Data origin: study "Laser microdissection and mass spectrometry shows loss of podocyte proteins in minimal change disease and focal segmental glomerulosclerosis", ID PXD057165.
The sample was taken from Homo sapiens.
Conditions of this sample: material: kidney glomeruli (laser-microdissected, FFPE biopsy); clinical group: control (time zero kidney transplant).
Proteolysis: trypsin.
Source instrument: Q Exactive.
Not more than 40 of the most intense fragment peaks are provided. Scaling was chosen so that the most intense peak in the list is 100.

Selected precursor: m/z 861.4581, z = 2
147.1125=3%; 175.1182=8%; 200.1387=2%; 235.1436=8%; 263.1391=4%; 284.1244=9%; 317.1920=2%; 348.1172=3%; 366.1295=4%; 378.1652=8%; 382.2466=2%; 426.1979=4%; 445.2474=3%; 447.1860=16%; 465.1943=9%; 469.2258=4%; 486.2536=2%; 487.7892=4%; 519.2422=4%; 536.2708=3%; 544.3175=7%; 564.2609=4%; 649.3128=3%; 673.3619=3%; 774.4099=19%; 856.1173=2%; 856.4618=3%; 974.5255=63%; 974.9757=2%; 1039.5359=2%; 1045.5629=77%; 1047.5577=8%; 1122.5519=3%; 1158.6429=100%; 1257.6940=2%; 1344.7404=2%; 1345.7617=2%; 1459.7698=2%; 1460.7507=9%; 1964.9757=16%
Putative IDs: {"VYDSVLALSTEVQAAR": "99%"}
Modifications: none; Elemental formula: C75H124N20O26; Monoisotopic mass: 1720.8996 Da; Error: +1.2 ppm; Share of listed intensity explained: 80%; Cleavages seen: 12 of 15; Protein's organism: Homo sapiens; Observed mass: 1720.902 Da; Stretches of unproven order: V1-Y2, L8-S9
Assignments: y_1 175.1182 | a_2 235.1436 | b_2 263.1391 | y_3 317.1920 | internal YDS-H2O 348.1172 | internal YDS 366.1295 | b_3 378.1652 | y_4 445.2474 | b_4-H2O 447.1860 | b_4 465.1943 | a_5 536.2708 | y_5 544.3175 | b_5 564.2609 | y_6 673.3619 | y_7 774.4099 | y_9 974.5255 | y_10 1045.5629 | y_11 1158.6429 | y_12 1257.6940 | y_13 1344.7404 | y_14 1459.7698